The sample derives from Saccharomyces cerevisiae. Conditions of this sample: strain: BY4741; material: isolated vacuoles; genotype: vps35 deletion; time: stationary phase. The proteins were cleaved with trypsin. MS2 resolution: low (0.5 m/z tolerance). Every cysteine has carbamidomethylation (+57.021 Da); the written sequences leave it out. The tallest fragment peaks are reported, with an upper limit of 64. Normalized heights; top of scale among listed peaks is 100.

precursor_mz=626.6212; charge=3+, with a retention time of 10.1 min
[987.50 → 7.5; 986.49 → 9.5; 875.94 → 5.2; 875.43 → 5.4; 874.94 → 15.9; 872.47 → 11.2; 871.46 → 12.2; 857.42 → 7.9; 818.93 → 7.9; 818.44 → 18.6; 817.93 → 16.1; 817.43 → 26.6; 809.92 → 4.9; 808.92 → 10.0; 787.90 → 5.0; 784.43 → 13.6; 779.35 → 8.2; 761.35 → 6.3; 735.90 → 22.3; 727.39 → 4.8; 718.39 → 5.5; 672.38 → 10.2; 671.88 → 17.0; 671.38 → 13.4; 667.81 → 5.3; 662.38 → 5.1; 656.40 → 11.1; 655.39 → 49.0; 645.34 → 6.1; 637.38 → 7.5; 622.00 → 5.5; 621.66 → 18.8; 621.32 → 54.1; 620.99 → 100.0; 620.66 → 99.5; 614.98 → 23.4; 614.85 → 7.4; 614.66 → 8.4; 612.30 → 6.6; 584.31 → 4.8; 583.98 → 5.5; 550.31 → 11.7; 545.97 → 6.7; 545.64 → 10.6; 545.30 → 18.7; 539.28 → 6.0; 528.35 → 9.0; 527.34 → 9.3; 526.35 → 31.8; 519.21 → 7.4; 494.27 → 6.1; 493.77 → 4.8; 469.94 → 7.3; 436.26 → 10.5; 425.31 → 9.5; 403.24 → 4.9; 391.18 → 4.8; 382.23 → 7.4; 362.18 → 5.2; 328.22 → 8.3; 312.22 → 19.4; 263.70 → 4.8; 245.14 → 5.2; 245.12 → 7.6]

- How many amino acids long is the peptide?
  Number of residues: 15.

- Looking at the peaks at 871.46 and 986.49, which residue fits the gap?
  Delta = 115.03; match: aspartate (D) (residue mass 115.03).

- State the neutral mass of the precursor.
  It is 1876.842 Da, since (m/z − 1.00728) × 3 gives that value.

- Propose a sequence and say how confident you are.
  1. EDYENKIDSEETLHR (prob. 0.99)

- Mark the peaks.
  245.12: b2, 263.70: y4²⁺, 312.22: y2, 328.22: y5²⁺, 425.31: y3, 436.26: y7²⁺, 493.77: y8²⁺, 519.21: b4-H2O, 526.35: y4, 527.34: y4+i, 545.30: y13³⁺, 550.31: y9²⁺, 612.30: b10²⁺, 614.66: y10²⁺, 620.99: precursor-H2O³⁺, 637.38: y5-H2O, 655.39: y5, 656.40: y5+i, 667.81: b11-H2O²⁺, 671.38: y11²⁺, 735.90: y12²⁺, 761.35: b6-H2O, 779.35: b6, 784.43: y6, 817.43: y13²⁺, 871.46: y7, 874.94: y14²⁺, 986.49: y8, 987.50: y8+i

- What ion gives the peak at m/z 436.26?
  The annotation at m/z 436.26 is y7²⁺, which stands for the last 7 residues (SEETLHR), charge 2+.

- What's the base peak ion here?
  The peak at m/z 620.99 is the ion precursor-H2O³⁺, which here means the whole peptide after loss of water.

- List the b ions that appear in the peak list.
  b2, b6 and b10.

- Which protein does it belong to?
  Transcription initiation factor TFIID subunit 4 (TAF4, P50105), residues 285 to 299.